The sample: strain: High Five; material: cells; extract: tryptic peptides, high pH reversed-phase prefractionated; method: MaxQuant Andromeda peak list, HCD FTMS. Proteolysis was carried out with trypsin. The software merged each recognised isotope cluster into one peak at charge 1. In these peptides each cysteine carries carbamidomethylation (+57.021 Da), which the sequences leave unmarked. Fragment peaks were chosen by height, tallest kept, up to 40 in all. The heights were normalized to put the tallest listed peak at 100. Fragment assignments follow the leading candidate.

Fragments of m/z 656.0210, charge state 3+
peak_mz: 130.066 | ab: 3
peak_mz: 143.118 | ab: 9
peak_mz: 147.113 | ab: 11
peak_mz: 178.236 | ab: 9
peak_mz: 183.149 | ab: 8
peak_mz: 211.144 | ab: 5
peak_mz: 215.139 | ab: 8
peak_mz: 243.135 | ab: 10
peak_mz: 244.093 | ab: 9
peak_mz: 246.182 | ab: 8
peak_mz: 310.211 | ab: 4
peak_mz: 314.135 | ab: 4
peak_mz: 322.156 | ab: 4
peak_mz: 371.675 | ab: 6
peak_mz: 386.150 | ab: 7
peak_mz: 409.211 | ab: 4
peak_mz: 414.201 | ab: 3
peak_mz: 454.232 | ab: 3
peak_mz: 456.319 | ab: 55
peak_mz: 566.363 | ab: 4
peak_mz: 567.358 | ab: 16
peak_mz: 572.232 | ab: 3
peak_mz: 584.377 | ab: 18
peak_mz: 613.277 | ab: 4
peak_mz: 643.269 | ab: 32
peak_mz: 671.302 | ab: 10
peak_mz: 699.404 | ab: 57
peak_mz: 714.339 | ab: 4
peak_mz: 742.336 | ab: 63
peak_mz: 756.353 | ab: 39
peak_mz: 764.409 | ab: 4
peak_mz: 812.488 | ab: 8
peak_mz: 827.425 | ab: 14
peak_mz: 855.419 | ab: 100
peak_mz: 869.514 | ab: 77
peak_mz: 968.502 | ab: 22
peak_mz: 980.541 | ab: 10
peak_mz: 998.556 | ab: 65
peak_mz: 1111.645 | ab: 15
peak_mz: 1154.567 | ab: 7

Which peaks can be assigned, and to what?
y1 (147.11); y2 (246.18); y4 (456.32); y5 (584.38); y6 (699.40); y7 (812.49); y8 (869.51); y9 (998.56); y10 (1111.65); b6 (671.30); b7 (742.34); b8 (855.42); b9 (968.50); b11 (1154.57); y5-NH3 (567.36); y9-H2O (980.54); a7 (714.34); a8 (827.43); internal PI-CO (183.15); internal PI (211.14); internal IE-CO (215.14); internal IE (243.14); internal DQ (244.09); internal PIV (310.21); internal PAGC (386.15); internal GIDQ (414.20); internal IDQP (454.23); internal PAGCW (572.23); internal PAGCWA (643.27)

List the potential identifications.
VPAGCWALIEGIDQPIVK (confidence 99%)